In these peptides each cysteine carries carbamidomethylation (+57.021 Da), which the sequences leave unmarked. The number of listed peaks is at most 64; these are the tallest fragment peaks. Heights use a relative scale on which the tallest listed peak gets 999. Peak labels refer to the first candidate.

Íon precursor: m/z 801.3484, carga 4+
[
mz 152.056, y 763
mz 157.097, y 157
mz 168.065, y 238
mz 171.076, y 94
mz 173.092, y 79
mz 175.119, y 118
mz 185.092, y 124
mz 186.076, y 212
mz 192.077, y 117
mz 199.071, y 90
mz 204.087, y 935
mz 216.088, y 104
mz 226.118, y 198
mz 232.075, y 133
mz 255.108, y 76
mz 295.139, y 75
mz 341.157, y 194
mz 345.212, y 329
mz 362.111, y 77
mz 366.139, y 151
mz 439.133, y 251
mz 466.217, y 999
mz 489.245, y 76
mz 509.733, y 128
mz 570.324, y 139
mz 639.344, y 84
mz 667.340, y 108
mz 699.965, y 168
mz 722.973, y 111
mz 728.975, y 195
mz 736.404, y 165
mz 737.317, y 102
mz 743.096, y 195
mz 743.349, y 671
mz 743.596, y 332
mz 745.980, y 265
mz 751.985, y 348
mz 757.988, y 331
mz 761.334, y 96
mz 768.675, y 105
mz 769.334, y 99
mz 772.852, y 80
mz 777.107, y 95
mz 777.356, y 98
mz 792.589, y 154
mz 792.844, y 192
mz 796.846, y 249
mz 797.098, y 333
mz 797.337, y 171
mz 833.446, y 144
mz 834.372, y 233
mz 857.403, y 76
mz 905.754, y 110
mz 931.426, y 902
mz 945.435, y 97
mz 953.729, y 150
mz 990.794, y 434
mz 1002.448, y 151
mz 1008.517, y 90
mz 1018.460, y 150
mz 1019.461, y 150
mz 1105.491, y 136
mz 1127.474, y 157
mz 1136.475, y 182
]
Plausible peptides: unidentified
Observed mass: 3201.364 Da

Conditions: The proteins were cleaved with trypsin. Spectra were acquired by HCD fragmentation.